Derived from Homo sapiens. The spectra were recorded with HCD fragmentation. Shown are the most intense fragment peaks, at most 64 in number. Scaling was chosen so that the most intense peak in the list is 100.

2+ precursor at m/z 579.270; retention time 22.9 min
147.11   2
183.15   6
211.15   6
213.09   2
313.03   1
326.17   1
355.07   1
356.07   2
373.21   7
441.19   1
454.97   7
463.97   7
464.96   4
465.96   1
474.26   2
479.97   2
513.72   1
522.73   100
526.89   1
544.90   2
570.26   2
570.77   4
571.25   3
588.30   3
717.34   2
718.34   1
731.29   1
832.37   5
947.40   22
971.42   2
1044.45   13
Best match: LPDDENTPEK
Probability: 99%
Alternative assignments: none found
Chemical formula: C48H76N12O21
Calculated mass: 1156.5248 Da
Matched intensity: 84%
Backbone bonds with an ion: 8 of 9
Protein match: Recoverin (RCVRN, P35243)
Order not shown by the fragments: P8-E9
Labelled peaks: y(9)(2+) = 522.73, y(8) = 947.40, y(9) = 1044.45, y(3) = 373.21, b(2) = 211.15, a(2) = 183.15, y(7) = 832.37, parent-NH3(2+) = 570.77, y(5) = 588.30, parent-H2O(2+) = 570.26, internal PD = 213.09, y(6) = 717.34, y(1) = 147.11, y(4) = 474.26, b(4) = 441.19, y(9)-H2O(2+) = 513.72, b(3) = 326.17